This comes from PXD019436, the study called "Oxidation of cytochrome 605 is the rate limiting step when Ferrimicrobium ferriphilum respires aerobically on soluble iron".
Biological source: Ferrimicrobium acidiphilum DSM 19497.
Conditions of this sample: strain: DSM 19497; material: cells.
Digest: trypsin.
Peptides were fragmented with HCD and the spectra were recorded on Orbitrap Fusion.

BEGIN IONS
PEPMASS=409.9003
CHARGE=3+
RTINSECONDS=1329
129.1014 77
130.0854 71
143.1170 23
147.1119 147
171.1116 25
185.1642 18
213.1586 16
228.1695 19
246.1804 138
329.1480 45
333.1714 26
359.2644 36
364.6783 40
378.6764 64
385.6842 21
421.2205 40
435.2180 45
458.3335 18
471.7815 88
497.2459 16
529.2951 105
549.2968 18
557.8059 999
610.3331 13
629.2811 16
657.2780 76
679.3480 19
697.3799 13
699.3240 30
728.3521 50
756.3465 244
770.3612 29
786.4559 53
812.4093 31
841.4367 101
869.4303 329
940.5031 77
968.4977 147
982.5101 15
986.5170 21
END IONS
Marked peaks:
y1+ +K	147.11
y2+ +V	246.18
y3+ +I	359.26
y4+ +V	458.33
y7+ +PAC[+57.0215]	786.46
y8++ +R	471.78
y9++ +D	529.30
y10++ +G	557.81
b2+ +LG	171.11
b6+	610.33
b7+ +C[+57.0215]	770.36
b7++	385.68
b8+ +V	869.43
b8++	435.22
b9+ +I	982.51
y1-H2O+	129.10
y1-NH3+	130.09
y2-H2O+	228.17
y10-NH3++	549.30
a2+	143.12
a8+	841.44
internal-VI-CO	185.16
internal-VI	213.16
Leading candidate: LGDRPAC[+57.0215]VIVK 99%
Elemental formula: C53H94N16O15S
Calculated monoisotopic mass: 1226.6805 Da
Matched intensity: 72%
Cleavages seen: 9 of 10
Order not shown by the fragments: P5-A6